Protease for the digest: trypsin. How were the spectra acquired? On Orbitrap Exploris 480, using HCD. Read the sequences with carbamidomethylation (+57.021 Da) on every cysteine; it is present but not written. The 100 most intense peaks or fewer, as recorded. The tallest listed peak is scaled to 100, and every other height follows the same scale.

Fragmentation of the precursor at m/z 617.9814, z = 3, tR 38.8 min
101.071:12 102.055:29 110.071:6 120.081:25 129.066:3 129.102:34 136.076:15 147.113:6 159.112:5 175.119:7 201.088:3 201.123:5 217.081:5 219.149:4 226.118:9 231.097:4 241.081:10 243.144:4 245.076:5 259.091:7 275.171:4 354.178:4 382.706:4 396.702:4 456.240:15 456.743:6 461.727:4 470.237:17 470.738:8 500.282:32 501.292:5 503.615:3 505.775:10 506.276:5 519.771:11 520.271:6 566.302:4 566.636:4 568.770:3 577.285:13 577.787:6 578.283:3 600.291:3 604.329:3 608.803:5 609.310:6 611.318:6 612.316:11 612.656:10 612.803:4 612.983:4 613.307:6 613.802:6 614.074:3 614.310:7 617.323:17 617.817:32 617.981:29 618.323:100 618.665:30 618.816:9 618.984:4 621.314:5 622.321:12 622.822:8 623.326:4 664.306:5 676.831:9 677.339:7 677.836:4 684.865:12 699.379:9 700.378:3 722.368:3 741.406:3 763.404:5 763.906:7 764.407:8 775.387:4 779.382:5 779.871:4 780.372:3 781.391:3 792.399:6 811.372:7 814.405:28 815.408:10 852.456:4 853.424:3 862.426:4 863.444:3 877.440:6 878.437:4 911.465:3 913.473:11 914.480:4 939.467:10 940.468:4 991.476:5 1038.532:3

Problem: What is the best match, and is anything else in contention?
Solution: KQRESYFVDAQPQQK, 0.99

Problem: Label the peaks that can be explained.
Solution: 101.07 (immonium Q) | 102.06 (immonium E) | 120.08 (b2-H2O++) | 129.10 (y1-H2O+) | 136.08 (immonium Y) | 147.11 (y1+) | 217.08 (internal-ES) | 226.12 (internal-QP) | 275.17 (y2+) | 354.18 (internal-QPQ) | 396.70 (b6++) | 461.73 (b7-NH3++) | 470.24 (b7++) | 470.74 (b7++ 13C) | 500.28 (y4+) | 519.77 (b8++) | 520.27 (b8++ 13C) | 568.77 (b9-NH3++) | 577.29 (b9++) | 577.79 (b9++ 13C) | 578.28 (b9++ 13C2) | 612.80 (b10++) | 613.31 (b10++ 13C) | 617.98 (parent+++) | 676.83 (b11++) | 677.34 (b11++ 13C) | 677.84 (b11++ 13C2) | 699.38 (y6+) | 700.38 (y6+ 13C) | 764.41 (a6+) | 792.40 (b6+) | 814.41 (y7+) | 815.41 (y7+ 13C) | 853.42 (b14++) | 862.43 (y14++) | 913.47 (y8+) | 914.48 (y8+ 13C) | 939.47 (b7+) | 940.47 (b7+ 13C) | 1038.53 (b8+)